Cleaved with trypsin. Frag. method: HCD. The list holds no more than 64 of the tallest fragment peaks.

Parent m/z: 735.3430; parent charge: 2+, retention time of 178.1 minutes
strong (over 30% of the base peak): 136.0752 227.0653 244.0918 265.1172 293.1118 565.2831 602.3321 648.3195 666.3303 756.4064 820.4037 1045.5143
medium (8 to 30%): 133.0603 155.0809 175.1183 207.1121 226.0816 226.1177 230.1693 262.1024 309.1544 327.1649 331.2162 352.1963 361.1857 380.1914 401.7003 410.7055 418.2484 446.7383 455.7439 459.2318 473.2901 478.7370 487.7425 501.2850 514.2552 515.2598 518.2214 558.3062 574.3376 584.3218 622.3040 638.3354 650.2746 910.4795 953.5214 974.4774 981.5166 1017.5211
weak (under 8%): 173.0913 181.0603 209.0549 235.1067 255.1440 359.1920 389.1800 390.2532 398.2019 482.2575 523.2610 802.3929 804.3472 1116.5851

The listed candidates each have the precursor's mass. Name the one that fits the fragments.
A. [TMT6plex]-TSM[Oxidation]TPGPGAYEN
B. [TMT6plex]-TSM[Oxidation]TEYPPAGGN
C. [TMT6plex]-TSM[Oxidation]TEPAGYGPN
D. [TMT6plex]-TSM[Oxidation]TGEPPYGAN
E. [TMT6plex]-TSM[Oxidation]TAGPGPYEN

A: [TMT6plex]-TSM[Oxidation]TPGPGAYEN. The number of matched b and y ions is 11 for A, 6 for B, 6 for C, 6 for D and 8 for E.

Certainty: 0.99
What each peak is: 136.0752 immonium Y, 666.3303 b4, 820.4037 b6, 602.3321 b4-CH4SO, 565.2831 b3, 244.0918 y2-H2O, 648.3195 b4-H2O, 1045.5143 b9, 756.4064 b6-CH4SO, 226.1177 PGA internal, 981.5166 b9-CH4SO, 133.0603 y1, 638.3354 a4, 309.1544 PGPG internal, 501.2850 b3-CH4SO, 418.2484 b2, 910.4795 b8-CH4SO, 974.4774 b8, 1017.5211 a9, 380.1914 PGPGA internal, 331.2162 b1, 230.1693 whole tag, 262.1024 y2, 518.2214 PGAYE internal, 650.2746 y6, 390.2532 a2, 389.1800 PGAY internal, 802.3929 b6-H2O, 804.3472 y8